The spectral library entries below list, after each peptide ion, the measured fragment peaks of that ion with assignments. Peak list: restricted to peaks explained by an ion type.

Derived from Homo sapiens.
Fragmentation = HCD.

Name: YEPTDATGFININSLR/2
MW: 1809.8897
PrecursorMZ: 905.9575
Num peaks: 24
120.0809 455 imm. F
136.0758 473 imm. Y
171.1129 409 internal PT-CO
175.1190 550 y1
181.0984 103 internal PT-H2O
199.1078 203 internal PT
228.1334 134 internal IN
265.1190 409 a2
288.2032 274 y2
296.1243 129 internal PTD-H2O
314.1342 492 internal PTD
385.1725 265 internal PTDA
489.2778 203 y4
602.3594 233 y5
716.4045 403 y6
829.4929 515 y7
976.5627 283 y8
1033.5809 999 y9
1134.6254 699 y10
1205.6715 398 y11
1320.6838 459 y12
1421.7350 216 y13
1518.7748 168 y14
1519.7812 171 y14 iso1
ID confidence: near certain